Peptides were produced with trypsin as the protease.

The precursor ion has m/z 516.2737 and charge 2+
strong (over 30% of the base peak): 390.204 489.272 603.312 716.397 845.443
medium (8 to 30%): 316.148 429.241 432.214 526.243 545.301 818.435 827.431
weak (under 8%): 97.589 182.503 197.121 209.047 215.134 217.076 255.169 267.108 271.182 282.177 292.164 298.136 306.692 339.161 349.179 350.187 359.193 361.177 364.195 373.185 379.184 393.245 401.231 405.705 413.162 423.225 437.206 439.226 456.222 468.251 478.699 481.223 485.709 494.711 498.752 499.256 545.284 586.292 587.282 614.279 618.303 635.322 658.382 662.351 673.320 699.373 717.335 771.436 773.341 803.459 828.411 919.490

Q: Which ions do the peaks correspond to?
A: 390.204 [y3]; 489.272 [y4]; 603.312 [y5]; 716.397 [y6]; 845.443 [y7]; 423.225 [y7²⁺]; 316.148 [b3]; 429.241 [b4]; 373.185 [y3-NH3]; 586.292 [y5-NH3]; 699.373 [y6-NH3]; 350.187 [y6-NH3²⁺]; 827.431 [y7-H2O]; 828.411 [y7-NH3]; 298.136 [b3-H2O]; 526.243 [b5-NH3]

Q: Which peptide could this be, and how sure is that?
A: SVELNVSQR, probability 0.99

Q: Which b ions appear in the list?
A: b3 and b4.